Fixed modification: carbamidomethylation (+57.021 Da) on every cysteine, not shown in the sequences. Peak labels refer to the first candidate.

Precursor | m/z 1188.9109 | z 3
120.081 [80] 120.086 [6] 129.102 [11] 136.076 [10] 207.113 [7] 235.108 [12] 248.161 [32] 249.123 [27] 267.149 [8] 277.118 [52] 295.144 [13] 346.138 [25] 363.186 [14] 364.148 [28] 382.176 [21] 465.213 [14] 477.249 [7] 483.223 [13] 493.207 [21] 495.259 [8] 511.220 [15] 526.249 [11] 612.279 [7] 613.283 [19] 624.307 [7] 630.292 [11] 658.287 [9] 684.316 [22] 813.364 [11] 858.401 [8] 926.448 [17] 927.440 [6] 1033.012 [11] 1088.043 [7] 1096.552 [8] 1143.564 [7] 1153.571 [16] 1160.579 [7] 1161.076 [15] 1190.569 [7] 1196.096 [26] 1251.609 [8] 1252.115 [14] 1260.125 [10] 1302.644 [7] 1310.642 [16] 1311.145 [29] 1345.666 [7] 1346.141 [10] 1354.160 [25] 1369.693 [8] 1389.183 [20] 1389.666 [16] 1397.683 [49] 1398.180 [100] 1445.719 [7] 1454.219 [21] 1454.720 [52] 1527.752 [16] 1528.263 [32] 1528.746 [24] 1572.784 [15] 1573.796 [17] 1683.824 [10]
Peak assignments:
m/z 248.161: y2
m/z 363.186: y3
m/z 526.249: y4
m/z 613.283: y5
m/z 684.316: y6
m/z 813.364: y7
m/z 926.448: y8
m/z 1153.571: y10
m/z 1572.784: y14
m/z 1096.552: y19(2+)
m/z 1160.579: y20(2+)
m/z 1196.096: y21(2+)
m/z 1260.125: y22(2+)
m/z 1310.642: y23(2+)
m/z 1354.160: y24(2+)
m/z 1397.683: y25(2+)
m/z 1454.219: y26(2+)
m/z 1527.752: y27(2+)
m/z 277.118: b2
m/z 364.148: b3
m/z 511.220: b4
m/z 658.287: b5
m/z 858.401: b7
m/z 129.102: y1-H2O
m/z 1683.824: y15-NH3
m/z 1088.043: y19-NH3(2+)
m/z 1251.609: y22-NH3(2+)
m/z 1345.666: y24-NH3(2+)
m/z 1389.183: y25-NH3(2+)
m/z 1445.719: y26-NH3(2+)
m/z 346.138: b3-H2O
m/z 493.207: b4-H2O
m/z 1311.145: b23-H2O(2+)
m/z 249.123: a2
m/z 483.223: a4
m/z 630.292: a5
m/z 207.113: SF-CO internal
m/z 235.108: SF internal
m/z 267.149: FF-CO internal
m/z 295.144: FF internal
m/z 382.176: SFF internal
m/z 495.259: SFFL internal
m/z 120.081: F immonium
m/z 136.076: Y immonium
m/z 1161.076: y20(2+) 13C
m/z 1252.115: y22-NH3(2+) 13C
m/z 1398.180: y25(2+) 13C
m/z 1454.720: y26(2+) 13C
m/z 1528.263: y27(2+) 13C
m/z 1573.796: y14 13C
Peptide matches:
* FESFFLSSTQAQQSYLQGFSKNILEASYDTK	0.99
Modified residues: none | Elemental formula: C162H238N38O53 | Calculated monoisotopic mass: 3563.7096 Da | Share of listed intensity explained: 88% | Backbone bonds with an ion: 20 of 30 | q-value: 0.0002

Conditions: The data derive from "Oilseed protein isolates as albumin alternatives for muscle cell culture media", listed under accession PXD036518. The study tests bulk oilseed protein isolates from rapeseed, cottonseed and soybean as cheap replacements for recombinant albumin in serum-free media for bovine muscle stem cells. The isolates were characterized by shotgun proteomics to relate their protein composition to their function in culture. Experimental condition: organism: Glycine max; material: soybean protein isolate; extract: alkaline extraction, acid precipitation, soluble at pH 7.2, ultrafiltration 3 kDa. Protease for the digest: trypsin. Acquisition details: instrument Orbitrap Exploris 480, fragmentation HCD.